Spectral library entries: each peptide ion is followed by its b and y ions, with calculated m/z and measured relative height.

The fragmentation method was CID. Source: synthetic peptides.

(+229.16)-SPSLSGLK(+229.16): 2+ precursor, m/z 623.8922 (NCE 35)
```text
(317.202 45.0) b1
(376.276 23.0) y1
(465.795 7.0) y7 2+
(489.360 6.0) y2
(501.287 9.0) b3
(546.381 23.0) y3
(614.371 37.0) b4
(633.413 27.0) y4
(701.403 10.0) b5
(746.497 10.0) y5
(758.425 8.0) b6
(833.529 7.0) y6
(871.509 12.0) b7
(930.582 100.0) y7
```

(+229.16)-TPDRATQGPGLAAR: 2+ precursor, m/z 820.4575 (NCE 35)
```text
(331.218 16.0) b1
(471.262 4.0) y10 2+
(500.275 2.0) b7 2+
(528.785 2.0) b8 2+
(543.298 60.0) b3
(549.312 100.0) y11 2+
(577.312 2.0) b9 2+
(584.352 12.0) y6
(605.823 16.0) b10 2+
(606.826 4.0) y12 2+
(641.373 18.0) y7
(655.352 28.0) y13 2+
(662.365 14.0) b11 2+
(697.883 28.0) b12 2+
(699.399 8.0) b4
(733.402 46.0) b13 2+
(769.432 8.0) y8
(770.436 8.0) b5
(870.479 8.0) y9
(871.484 8.0) b6
(941.516 34.0) y10
(999.542 10.0) b7
(1056.564 12.0) b8
(1097.617 36.0) y11
(1153.616 4.0) b9
(1210.638 2.0) b10
(1309.697 2.0) y13
(1323.722 2.0) b11
(1394.759 4.0) b12
(1465.796 24.0) b13
```

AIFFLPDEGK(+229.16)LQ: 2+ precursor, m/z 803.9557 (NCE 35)
```text
(260.160 2.0) y2
(332.197 6.0) b3
(459.758 5.0) y6 2+
(479.265 20.0) b4
(508.285 8.0) y7 2+
(564.827 19.0) y8 2+
(592.349 28.0) b5
(617.418 12.0) y3
(638.361 7.0) y9 2+
(674.440 22.0) y4
(689.402 6.0) b6
(711.895 17.0) y10 2+
(730.921 47.0) b11 2+
(768.437 5.0) y11 2+
(918.509 2.0) y6
(933.472 4.0) b8
(990.493 2.0) b9
(1015.562 100.0) y7
(1128.646 9.0) y8
(1275.715 3.0) y9
(1347.751 4.0) b10
(1460.835 3.0) b11
```

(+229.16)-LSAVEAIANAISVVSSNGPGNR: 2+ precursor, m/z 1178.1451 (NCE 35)
```text
(343.254 3.0) b1
(346.183 1.0) y3
(430.286 8.0) b2
(443.236 6.0) y4
(500.258 25.0) y5
(501.323 21.0) b3
(537.270 1.0) y11 2+
(600.392 23.0) b4
(614.300 6.0) y6
(629.331 5.0) y13 2+
(686.352 18.0) y14 2+
(701.333 12.0) y7
(721.871 2.0) y15 2+
(729.434 52.0) b5
(788.365 40.0) y8
(800.472 78.0) b6
(887.433 29.0) y9
(913.556 80.0) b7
(963.506 4.0) y20 2+
(984.593 41.0) b8
(986.501 18.0) y10
(1007.022 7.0) y21 2+
(1073.533 54.0) y11
(1098.636 31.0) b9
(1186.617 16.0) y12
(1257.655 17.0) y13
(1282.757 38.0) b11
(1369.789 14.0) b12
(1371.698 33.0) y14
(1442.735 100.0) y15
(1468.857 4.0) b13
(1555.819 51.0) y16
(1567.926 34.0) b14
(1626.856 22.0) y17
(1654.958 12.0) b15
(1741.990 3.0) b16
(1755.898 13.0) y18
(1854.967 7.0) y19
(1856.033 16.0) b17
(1913.054 9.0) b18
(1926.004 6.0) y20
```

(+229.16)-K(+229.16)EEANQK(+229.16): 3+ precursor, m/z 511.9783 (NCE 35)
```text
(294.218 2.0) b1 2+
(345.211 2.0) y4 2+
(358.739 14.0) b2 2+
(376.276 9.0) y1
(409.732 10.0) y5 2+
(423.260 21.0) b3 2+
(458.779 10.0) b4 2+
(474.253 2.0) y6 2+
(504.334 14.0) y2
(515.800 2.0) b5 2+
(579.830 9.0) b6 2+
(587.428 2.0) b1
(618.377 8.0) y3
(689.414 100.0) y4
(818.457 5.0) y5
(845.513 2.0) b3
(947.500 3.0) y6
(1030.593 1.0) b5
```

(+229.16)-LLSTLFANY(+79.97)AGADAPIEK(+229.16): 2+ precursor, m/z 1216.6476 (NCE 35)
```text
(343.254 3.0) b1
(376.276 17.0) y1
(456.338 10.0) b2
(505.318 14.0) y2
(543.370 11.0) b3
(550.811 1.0) y9 2+
(618.402 4.0) y3
(644.418 10.0) b4
(672.326 1.0) y10 2+
(715.455 45.0) y4
(729.347 7.0) y11 2+
(757.502 29.0) b5
(764.866 2.0) y12 2+
(786.492 100.0) y5
(838.400 4.0) y13 2+
(894.942 2.0) y14 2+
(901.519 26.0) y6
(904.570 35.0) b6
(945.466 8.0) y15 2+
(972.556 10.0) y7
(975.608 23.0) b7
(988.982 9.0) y16 2+
(1029.578 30.0) y8
(1045.524 8.0) y17 2+
(1089.651 24.0) b8
(1100.615 32.0) y9
(1332.680 16.0) b9
(1343.645 20.0) y10
(1403.717 18.0) b10
(1457.688 21.0) y11
(1460.739 9.0) b11
(1528.725 22.0) y12
(1531.776 12.0) b12
(1646.803 60.0) b13
(1675.793 21.0) y13
(1717.840 19.0) b14
(1788.877 9.0) y14
(1814.893 2.0) b15
(1889.925 4.0) y15
(1927.977 7.0) b16
(1976.957 11.0) y16
```

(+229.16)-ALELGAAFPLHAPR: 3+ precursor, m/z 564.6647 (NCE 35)
```text
(175.119 1.0) y1
(240.638 8.0) y4 2+
(272.172 3.0) y2
(297.180 3.0) y5 2+
(343.209 13.0) y3
(345.706 37.0) y6 2+
(419.240 29.0) y7 2+
(454.759 7.0) y8 2+
(480.268 17.0) y4
(490.277 5.0) y9 2+
(518.788 4.0) y10 2+
(543.334 10.0) b3
(575.330 2.0) y11 2+
(593.352 7.0) y5
(656.418 3.0) b4
(675.393 14.0) b11 2+
(690.405 100.0) y6
(696.393 2.0) y13 2+
(710.911 7.0) b12 2+
(713.440 19.0) b5
(784.477 17.0) b6
(837.473 13.0) y7
(855.514 37.0) b7
(908.510 5.0) y8
(1002.582 18.0) b8
(1212.719 1.0) b10
```

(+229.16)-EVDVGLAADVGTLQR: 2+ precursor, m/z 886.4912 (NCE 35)
```text
(359.213 13.0) b1
(416.262 1.0) y3
(458.281 8.0) b2
(517.309 1.0) y4
(573.308 70.0) b3
(574.331 15.0) y5
(672.377 16.0) b4
(673.399 100.0) y6
(729.398 14.0) b5
(788.426 6.0) y7
(842.482 18.0) b6
(859.463 9.0) y8
(913.519 13.0) b7
(930.500 13.0) y9
(984.556 8.0) b8
(1043.584 5.0) y10
(1099.583 67.0) b9
(1100.606 53.0) y11
(1198.652 6.0) b10
(1199.674 49.0) y12
(1255.673 2.0) b11
(1314.701 12.0) y13
(1356.721 2.0) b12
(1413.770 10.0) y14
(1469.805 1.0) b13
(1597.864 4.0) b14
```

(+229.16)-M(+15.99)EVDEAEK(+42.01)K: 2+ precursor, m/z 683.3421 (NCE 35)
```text
(259.153 1.0) y4 2+
(317.218 92.0) y2
(377.206 8.0) b1
(430.722 2.0) y7 2+
(446.261 11.0) y3
(495.243 22.0) y8 2+
(506.248 11.0) b2
(517.298 37.0) y4
(605.317 15.0) b3
(610.289 12.0) b8 2+
(646.341 100.0) y5
(720.344 77.0) b4
(761.368 9.0) y6
(849.386 38.0) b5
(860.436 12.0) y7
(920.423 28.0) b6
(989.479 11.0) y8
(1049.466 93.0) b7
(1219.571 36.0) b8
```

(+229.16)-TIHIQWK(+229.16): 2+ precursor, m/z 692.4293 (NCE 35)
```text
(331.218 39.0) b1
(376.276 99.0) y1
(402.252 1.0) y4 2+
(411.755 1.0) b5 2+
(444.302 58.0) b2
(470.782 6.0) y5 2+
(504.795 5.0) b6 2+
(527.324 6.0) y6 2+
(562.355 64.0) y2
(581.361 100.0) b3
(694.445 4.0) b4
(803.498 72.0) y4
(822.503 41.0) b5
(940.557 85.0) y5
(1008.583 46.0) b6
(1053.641 31.0) y6
```